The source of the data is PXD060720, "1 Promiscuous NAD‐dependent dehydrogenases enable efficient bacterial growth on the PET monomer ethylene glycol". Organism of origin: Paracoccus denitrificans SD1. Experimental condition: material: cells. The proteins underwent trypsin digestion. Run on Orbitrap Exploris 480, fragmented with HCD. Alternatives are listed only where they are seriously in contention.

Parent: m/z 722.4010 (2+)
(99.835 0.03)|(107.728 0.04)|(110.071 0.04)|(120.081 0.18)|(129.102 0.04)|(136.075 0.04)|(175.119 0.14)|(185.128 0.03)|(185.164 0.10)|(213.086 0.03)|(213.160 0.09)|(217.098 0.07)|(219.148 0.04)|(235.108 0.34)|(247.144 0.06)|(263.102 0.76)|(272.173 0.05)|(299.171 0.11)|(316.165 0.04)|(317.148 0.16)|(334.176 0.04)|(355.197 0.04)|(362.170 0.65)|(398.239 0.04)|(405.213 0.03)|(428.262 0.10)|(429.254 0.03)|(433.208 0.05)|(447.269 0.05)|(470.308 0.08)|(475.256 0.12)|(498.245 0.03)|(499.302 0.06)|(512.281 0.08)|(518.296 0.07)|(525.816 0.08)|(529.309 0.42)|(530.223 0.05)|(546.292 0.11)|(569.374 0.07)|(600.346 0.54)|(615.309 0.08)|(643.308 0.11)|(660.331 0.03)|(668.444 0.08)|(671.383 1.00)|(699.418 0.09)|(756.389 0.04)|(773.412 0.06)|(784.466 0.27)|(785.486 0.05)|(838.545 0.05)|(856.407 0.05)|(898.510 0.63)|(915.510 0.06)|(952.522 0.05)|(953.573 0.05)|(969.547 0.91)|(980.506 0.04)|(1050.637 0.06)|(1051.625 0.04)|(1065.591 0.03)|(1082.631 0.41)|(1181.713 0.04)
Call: N(deam)FVIANIAAPSGLR
Confidence: 0.98
Alternatives: none
Matched intensity: 79%
Residues whose order the peaks leave open: N1-F2, P10-L13
Ion assignments:
(99.835 0.03) unknown|(107.728 0.04) unknown|(110.071 0.04) unknown|(120.081 0.18) Imm-F|(129.102 0.04) unknown|(136.075 0.04) unknown|(175.119 0.14) y1|(185.128 0.03) int IA|(185.164 0.10) int VI-CO|(213.086 0.03) unknown|(213.160 0.09) int VI|(217.098 0.07) unknown|(219.148 0.04) int FV-CO|(235.108 0.34) a2|(247.144 0.06) int FV|(263.102 0.76) b2|(272.173 0.05) unknown|(299.171 0.11) int IAN|(316.165 0.04) unknown|(317.148 0.16) unknown|(334.176 0.04) a3|(355.197 0.04) int PSGL|(362.170 0.65) b3|(398.239 0.04) int VIAN|(405.213 0.03) unknown|(428.262 0.10) unknown|(429.254 0.03) unknown|(433.208 0.05) unknown|(447.269 0.05) unknown|(470.308 0.08) unknown|(475.256 0.12) b4|(498.245 0.03) unknown|(499.302 0.06) unknown|(512.281 0.08) y5-NH3|(518.296 0.07) a5|(525.816 0.08) unknown|(529.309 0.42) y5|(530.223 0.05) unknown|(546.292 0.11) b5|(569.374 0.07) unknown|(600.346 0.54) y6|(615.309 0.08) unknown|(643.308 0.11) b6-NH3|(660.331 0.03) b6|(668.444 0.08) unknown|(671.383 1.00) y7|(699.418 0.09) unknown|(756.389 0.04) b7-NH3|(773.412 0.06) b7|(784.466 0.27) y8|(785.486 0.05) unknown|(838.545 0.05) unknown|(856.407 0.05) unknown|(898.510 0.63) y9|(915.510 0.06) unknown|(952.522 0.05) y10-NH3|(953.573 0.05) unknown|(969.547 0.91) y10|(980.506 0.04) unknown|(1050.637 0.06) unknown|(1051.625 0.04) unknown|(1065.591 0.03) unknown|(1082.631 0.41) y11|(1181.713 0.04) unknown